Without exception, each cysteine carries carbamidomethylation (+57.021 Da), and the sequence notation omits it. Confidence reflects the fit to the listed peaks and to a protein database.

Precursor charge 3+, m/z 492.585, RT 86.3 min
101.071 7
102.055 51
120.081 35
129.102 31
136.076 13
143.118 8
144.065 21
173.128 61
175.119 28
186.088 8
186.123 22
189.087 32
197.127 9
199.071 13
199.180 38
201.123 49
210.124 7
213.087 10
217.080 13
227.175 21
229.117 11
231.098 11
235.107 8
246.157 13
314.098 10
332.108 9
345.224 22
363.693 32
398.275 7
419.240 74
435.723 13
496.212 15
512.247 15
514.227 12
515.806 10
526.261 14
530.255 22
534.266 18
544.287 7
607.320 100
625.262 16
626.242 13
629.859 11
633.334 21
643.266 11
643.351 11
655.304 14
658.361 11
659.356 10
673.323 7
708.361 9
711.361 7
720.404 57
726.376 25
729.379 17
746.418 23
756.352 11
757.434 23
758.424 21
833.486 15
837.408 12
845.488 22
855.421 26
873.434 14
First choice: EAANQELLDFVAR
Est. probability: 90%
Formula: C64H102N18O22 | Intensity explained: 31% | Backbone bonds with an ion: 7 of 12 | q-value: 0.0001 | Neutral mass: 1474.733 Da | Order taken from the database: E1-Q5, D9-F10
Annotated peaks: {"607.320": "y5", "720.404": "y6", "102.055": "a1", "120.081": "immonium F", "175.119": "y1", "345.224": "y3", "625.262": "b6-H2O", "833.486": "y7", "496.212": "b5-H2O", "246.157": "y2", "626.242": "b6-NH3", "514.227": "b5", "756.352": "b7", "643.266": "b6", "101.071": "immonium Q"}
Looks chimeric with: DTDIGKVIVDPFR, charge 3, m/z 492.27; its peaks: b2 217.080, b3 332.108, y3 419.240, y4 534.266, y5 633.334, b7 729.379, y6 746.418, y7 845.488

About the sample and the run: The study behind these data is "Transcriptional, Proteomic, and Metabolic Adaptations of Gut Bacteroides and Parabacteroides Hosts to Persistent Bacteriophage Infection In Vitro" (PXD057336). Proteins were subjected to digestion with trypsin. For these measurements the instrument was Orbitrap Exploris 480 and fragmentation was done by HCD.